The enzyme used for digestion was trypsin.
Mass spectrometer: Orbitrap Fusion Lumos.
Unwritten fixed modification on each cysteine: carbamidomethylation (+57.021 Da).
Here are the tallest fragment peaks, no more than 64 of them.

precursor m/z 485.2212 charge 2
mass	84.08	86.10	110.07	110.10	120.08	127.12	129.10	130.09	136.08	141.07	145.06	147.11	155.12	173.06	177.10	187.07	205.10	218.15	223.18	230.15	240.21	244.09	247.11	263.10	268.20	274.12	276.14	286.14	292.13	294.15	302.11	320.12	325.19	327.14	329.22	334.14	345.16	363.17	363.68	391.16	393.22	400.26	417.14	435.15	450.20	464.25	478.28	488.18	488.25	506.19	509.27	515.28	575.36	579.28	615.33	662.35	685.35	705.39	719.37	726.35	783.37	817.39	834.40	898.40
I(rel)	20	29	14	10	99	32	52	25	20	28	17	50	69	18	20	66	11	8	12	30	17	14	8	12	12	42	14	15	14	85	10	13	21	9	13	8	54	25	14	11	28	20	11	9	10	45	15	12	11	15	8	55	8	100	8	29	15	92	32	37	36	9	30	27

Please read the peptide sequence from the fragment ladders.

Precursor record: m/z 485.2212 | charge 2+ | neutral mass 968.428 Da.

y series, reading in from the C-terminus, initial value water plus a proton (19.018):
y1 147.11: +128.09 = K
y2 294.15: +147.04 = M(+15.99)
y3 393.22: +99.07 = V
y4 464.25: +71.03 = A
y5 579.28: +115.03 = D
y6 726.35: +147.07 = F
y7 783.37: +57.02 = G
y8 898.40: +115.03 = possibly D
Beyond the last y ion, up to the whole peptide (MH+): 71.04 = A

b-ion series, N-terminus onward, starting at 1.007 (a proton):
b 187.07: +186.06 = perhaps W, or A + D, or E + G (order unknown)
b 244.09: +57.02 = G
b 391.16: +147.07 = F
b 506.19: +115.03 = D

That gives A[gap 115.03]GFDAVM[Oxidation]K; these steps do not settle the rest.

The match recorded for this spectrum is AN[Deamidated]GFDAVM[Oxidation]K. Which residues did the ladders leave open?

- N[Deamidated]: calculated 115.027, observed 115.03
Peptide mass: 968.427 Da (calculated).

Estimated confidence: confident, 99%
Peak identities:
* 84.08 = Imm-K-NH3
* 120.08 = Imm-F
* 129.10 = y1-H2O
* 130.09 = y1-NH3
* 147.11 = y1
* 187.07 = b2
* 230.15 = y2-CH4SO
* 244.09 = b3
* 276.14 = y2-H2O
* 286.14 = DAV internal
* 294.15 = y2
* 320.12 = N[Deamidated]GF internal
* 329.22 = y3-CH4SO
* 334.14 = FDA internal
* 363.17 = a4
* 363.68 = y6(2+)
* 391.16 = b4
* 393.22 = y3
* 400.26 = y4-CH4SO
* 435.15 = N[Deamidated]GFD internal
* 464.25 = y4
* 488.18 = b5-H2O
* 506.19 = b5
* 515.28 = y5-CH4SO
* 579.28 = y5
* 662.35 = y6-CH4SO
* 719.37 = y7-CH4SO
* 726.35 = y6
* 783.37 = y7
* 834.40 = y8-CH4SO
* 898.40 = y8